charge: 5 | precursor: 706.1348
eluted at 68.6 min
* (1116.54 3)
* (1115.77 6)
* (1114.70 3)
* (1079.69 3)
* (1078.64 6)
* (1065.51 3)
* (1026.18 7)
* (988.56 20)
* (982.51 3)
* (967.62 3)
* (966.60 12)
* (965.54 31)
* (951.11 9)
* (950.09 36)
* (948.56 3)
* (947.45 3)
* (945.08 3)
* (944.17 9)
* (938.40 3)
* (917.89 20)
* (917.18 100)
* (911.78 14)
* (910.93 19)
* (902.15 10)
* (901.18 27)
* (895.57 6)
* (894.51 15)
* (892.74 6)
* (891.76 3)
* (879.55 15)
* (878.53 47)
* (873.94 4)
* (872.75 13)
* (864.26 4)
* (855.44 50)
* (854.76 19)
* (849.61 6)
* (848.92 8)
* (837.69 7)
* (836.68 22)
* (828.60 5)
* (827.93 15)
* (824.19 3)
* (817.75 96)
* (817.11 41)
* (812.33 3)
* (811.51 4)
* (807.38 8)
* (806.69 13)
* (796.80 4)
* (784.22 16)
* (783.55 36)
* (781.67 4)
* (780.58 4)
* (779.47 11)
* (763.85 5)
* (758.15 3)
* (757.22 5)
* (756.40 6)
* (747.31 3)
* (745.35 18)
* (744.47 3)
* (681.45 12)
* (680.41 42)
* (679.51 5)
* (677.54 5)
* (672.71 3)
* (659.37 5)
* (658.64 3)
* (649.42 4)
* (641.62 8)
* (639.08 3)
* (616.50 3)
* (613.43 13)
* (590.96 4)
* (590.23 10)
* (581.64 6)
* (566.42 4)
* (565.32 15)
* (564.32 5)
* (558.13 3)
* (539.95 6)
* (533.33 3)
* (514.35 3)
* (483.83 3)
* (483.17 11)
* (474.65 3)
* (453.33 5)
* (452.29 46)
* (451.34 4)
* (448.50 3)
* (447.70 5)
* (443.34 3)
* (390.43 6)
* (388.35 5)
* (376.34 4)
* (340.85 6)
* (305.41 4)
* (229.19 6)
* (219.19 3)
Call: [+304.2054]-M[+15.9949]IDVDALTDK[+304.2054]EC[+57.0215]DW[+31.9898]LNSYHQTC[+57.0215]R (0.85)
Chemical formula: C134[13C]14H232N40[15N]2O51S3
Calculated monoisotopic mass: 3525.6424 Da
Intensity explained: 49%
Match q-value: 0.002
Source protein: Xaa-Pro aminopeptidase 1 (Xpnpep1, O54975)
Annotation: b1 at 452.29, b1 iso1 at 453.33, y4 at 564.32, b2 at 565.32, b2 iso1 at 566.42, b3 at 680.41, b3 iso1 at 681.45, y14+++ at 745.35, y11++ at 756.40, b4 at 779.47, b4 iso1 at 780.58, y15+++ at 783.55, y16+++ at 817.11, y12++ at 836.68, y18+++ at 878.53, b5 at 894.51, b5 iso1 at 895.57, y13++ at 901.18, y19+++ at 917.18, y20+++ at 950.09, b6 at 965.54, b6 iso1 at 966.60, b19+++ or y21+++ at 988.56, y8 at 1065.51, b7 at 1078.64, b7 iso1 at 1079.69

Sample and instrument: The sample derives from Rattus rattus. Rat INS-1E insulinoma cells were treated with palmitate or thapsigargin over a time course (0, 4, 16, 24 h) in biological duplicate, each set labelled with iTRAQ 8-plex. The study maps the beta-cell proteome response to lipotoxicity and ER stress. Sample conditions: material: INS-1E insulinoma cells; strain: INS-1E. The proteins had been digested by trypsin. The mass spectrometer used was LTQ Orbitrap Velos, with CID as the fragmentation method. MS2 resolution: low (0.5 m/z tolerance).